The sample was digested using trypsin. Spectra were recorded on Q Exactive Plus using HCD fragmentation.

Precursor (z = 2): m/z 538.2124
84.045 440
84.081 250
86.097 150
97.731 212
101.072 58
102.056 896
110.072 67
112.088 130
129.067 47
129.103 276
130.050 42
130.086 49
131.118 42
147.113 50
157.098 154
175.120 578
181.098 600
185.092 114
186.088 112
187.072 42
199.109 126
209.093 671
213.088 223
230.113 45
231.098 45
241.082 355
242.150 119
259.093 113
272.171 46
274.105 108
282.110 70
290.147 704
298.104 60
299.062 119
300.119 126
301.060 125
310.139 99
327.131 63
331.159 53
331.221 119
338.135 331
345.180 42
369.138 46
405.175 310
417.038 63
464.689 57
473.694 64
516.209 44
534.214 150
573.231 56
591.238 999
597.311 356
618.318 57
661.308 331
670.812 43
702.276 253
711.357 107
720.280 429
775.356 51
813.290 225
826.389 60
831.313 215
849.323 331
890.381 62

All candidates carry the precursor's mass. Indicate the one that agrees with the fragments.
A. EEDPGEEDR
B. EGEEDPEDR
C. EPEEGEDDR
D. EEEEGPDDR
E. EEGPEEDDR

C; EPEEGEDDR. Counting the matched b and y ions gives 4 for A, 4 for B, 8 for C, 5 for D and 6 for E.

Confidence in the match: 99%
Peak assignments: 84.05: Imm-E-H2O, 102.06: a1, 112.09: Imm-R-NH3, 175.12: y1, 187.07: int(EG), 199.11: a2, 209.09: b2-H2O, 231.10: int(EE-CO), 241.08: int(EE-H2O), 259.09: int(EE), 290.15: y2, 338.14: b3-H2O, 405.18: y3, 464.69: y8-H2O++, 473.69: y8++, 516.21: y4-H2O, 534.21: y4, 573.23: y5-H2O, 591.24: y5, 702.28: y6-H2O, 720.28: y6, 831.31: y7-H2O, 849.32: y7